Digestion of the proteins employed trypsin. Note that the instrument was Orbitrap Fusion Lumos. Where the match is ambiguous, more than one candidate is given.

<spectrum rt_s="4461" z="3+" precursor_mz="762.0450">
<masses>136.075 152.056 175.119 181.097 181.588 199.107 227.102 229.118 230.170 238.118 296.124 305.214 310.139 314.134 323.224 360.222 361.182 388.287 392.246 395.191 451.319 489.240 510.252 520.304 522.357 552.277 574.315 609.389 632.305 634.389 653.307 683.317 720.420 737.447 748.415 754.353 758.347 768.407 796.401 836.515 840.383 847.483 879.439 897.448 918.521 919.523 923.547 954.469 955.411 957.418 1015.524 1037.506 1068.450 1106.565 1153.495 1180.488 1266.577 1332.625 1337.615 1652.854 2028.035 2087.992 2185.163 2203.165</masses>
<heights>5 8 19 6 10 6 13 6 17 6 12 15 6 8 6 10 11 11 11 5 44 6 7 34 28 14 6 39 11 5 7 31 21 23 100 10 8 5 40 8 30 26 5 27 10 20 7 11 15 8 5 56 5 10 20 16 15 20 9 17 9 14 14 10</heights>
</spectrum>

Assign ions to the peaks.
int. PES-18 296.124
whole tag 305.214
int. PES 314.134
y4-18^2 360.222
b1 392.246
y1 451.319
y2 522.357
b2 552.277
y3 609.389
b3 683.317
y4-17 720.420
y4 737.447
a4 768.407
b4 796.401
y5 836.515
b5-18 879.439
b5 897.448
y6 923.547
b6 954.469
b7-98 1037.506

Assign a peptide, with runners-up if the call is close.
(tmtpro)-SC(cam)MLTGT(ph)PESVQSAK(tmtpro)
Estimated confidence: very strong